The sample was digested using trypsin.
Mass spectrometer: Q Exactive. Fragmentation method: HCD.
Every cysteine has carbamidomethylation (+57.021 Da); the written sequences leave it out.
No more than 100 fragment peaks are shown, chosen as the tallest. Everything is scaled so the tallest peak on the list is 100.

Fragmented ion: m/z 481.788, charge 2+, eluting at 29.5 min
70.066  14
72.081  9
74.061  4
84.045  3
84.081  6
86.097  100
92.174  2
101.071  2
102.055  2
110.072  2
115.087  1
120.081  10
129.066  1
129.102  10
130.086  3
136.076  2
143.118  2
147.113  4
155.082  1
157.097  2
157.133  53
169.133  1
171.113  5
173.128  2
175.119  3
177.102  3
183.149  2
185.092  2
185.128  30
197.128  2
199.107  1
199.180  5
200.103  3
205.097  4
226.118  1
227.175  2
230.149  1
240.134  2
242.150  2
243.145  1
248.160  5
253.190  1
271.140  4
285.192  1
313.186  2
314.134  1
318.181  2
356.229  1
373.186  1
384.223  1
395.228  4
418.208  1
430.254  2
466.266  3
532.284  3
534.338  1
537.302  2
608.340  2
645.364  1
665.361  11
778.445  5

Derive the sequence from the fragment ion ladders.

Taking the precursor at m/z 481.788 with its charge of 2+, we get a neutral mass of 961.561 Da.

From the C-terminus, the y series, with water plus one proton (19.018) as its origin:
y1 147.113: +128.095 = K
y2 248.160: +101.047 = T
y3 395.228: +147.068 = F
y4 466.266: +71.038 = A
y5 537.302: +71.036 = A
y6 608.340: +71.038 = A
y7 665.361: +57.021 = G
y8 778.445: +113.084 = L/I
The whole peptide (MH+) lies 184.12 above the last y ion, matching possibly A + L/I (order not shown)

Putting the steps together: (184.12 Da)LGAAAFTK. This is not a full sequence. L stands for leucine or isoleucine, which have the same mass.

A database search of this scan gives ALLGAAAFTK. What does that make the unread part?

184.12: AL, 184.121 by calculation
Total: 961.560 Da calculated, 961.561 Da from the precursor.

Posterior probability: 0.99
Annotated peaks: 74.061 [imm(T)]; 84.081 [imm(K-NH3)]; 86.097 [imm(L/I)]; 101.071 [internal GA-CO]; 120.081 [imm(F)]; 129.066 [internal GA]; 129.102 [y1-H2O]; 130.086 [y1-NH3]; 143.118 [internal LG-CO]; 147.113 [y1]; 157.133 [a2]; 171.113 [internal LG]; 185.128 [b2]; 199.180 [internal LL-CO]; 200.103 [internal GAA]; 227.175 [internal LL]; 230.149 [y2-H2O]; 242.150 [internal LGA]; 248.160 [y2]; 271.140 [internal GAAA]; 313.186 [internal LGAA]; 395.228 [y3]; 466.266 [y4]; 537.302 [y5]; 608.340 [y6]; 665.361 [y7]; 778.445 [y8]